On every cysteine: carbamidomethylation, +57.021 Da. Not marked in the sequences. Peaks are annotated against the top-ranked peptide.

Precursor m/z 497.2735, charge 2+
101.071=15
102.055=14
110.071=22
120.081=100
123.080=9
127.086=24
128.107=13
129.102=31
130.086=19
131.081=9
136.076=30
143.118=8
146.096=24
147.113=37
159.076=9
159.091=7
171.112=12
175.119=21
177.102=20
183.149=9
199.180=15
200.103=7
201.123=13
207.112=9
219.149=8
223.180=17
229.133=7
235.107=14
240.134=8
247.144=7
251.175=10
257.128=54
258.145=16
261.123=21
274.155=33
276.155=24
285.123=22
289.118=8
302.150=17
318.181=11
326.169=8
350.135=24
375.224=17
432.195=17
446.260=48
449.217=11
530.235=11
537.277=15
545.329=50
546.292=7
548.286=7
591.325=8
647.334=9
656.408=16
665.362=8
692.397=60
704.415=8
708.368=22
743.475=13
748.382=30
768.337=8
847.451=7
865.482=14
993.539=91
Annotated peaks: 147.113: y1, 276.155: y2, 375.224: y3, 446.260: y4, 545.329: y5, 692.397: y6, 302.150: b2, 449.217: b3, 548.286: b4, 129.102: y1-H2O, 130.086: y1-NH3, 258.145: y2-H2O, 285.123: b2-NH3, 432.195: b3-NH3, 127.086: a1, 274.155: a2, 993.539: p, 143.118: internal VA-CO, 171.112: internal VA, 219.149: internal FV-CO, 247.144: internal FV, 318.181: internal FVA, 101.071: imm. Q, 102.055: imm. E, 120.081: imm. F
Potential peptides:
1. [Delta:H(2)C(2)]-QFFVAVEK | 0.50

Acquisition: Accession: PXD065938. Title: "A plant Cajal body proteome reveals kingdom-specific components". The sample comes from Nicotiana benthamiana. Conditions of this sample: material: leaf nuclear fractions and isolated Cajal bodies; extract: fluorescence-activated sorted nuclei and particles, crosslink reversed; method: label-free, Orbitrap Exploris 480, top20 HCD; pooled peak list. Enzyme: trypsin. Fragments with a clear isotope pattern were recalculated as singly charged ions.